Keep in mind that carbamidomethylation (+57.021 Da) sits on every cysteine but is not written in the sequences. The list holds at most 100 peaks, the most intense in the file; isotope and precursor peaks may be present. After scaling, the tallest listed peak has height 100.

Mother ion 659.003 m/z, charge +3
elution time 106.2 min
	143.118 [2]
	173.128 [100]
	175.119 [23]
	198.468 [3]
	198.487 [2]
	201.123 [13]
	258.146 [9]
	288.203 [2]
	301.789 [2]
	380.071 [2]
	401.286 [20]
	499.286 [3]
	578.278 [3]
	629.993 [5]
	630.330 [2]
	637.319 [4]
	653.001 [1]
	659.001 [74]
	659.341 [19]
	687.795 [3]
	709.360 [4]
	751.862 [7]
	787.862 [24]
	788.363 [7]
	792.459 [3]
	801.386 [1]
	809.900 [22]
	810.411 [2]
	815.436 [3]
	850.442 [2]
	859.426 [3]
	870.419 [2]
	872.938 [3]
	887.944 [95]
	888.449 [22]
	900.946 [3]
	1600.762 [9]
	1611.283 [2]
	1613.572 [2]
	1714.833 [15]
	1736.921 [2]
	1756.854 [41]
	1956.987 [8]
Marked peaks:
* 173.13 = a2
* 887.94 = y15^2
* 659.00 = prec^3
* 1756.85 = y15-H2O
* 175.12 = y1
* 888.45 = y15^2 isotope
* 809.90 = y13^2
* 401.29 = y3
* 659.34 = prec^3 isotope
* 201.12 = b2
* 258.15 = b3
* 629.99 = y16^3
* 709.36 = y11^2
* 859.43 = y14^2
* 630.33 = y16^3 isotope
* 288.20 = y2
* 801.39 = y13-NH3^2
* 653.00 = prec-H2O^3
Proposed peptide: SIGVSNFQAQLLYDLLR + a calcium ion in place of two protons (+37.947 Da) (site open)
Estimated probability: 40%

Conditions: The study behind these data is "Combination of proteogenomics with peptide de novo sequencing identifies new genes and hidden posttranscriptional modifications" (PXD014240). Sampled organism(s): Sordaria macrospora. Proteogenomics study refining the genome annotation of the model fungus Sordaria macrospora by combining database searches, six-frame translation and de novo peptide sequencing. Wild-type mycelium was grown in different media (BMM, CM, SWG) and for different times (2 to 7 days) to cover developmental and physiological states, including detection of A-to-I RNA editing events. Conditions of this sample: strain: R19027 (wild type); genotype: wild type; genome: PRJNA391581; material: mycelium; time: 7 days; medium: BMM liquid medium; method: trypsin digestion, pH 8. Cleavage enzyme: trypsin.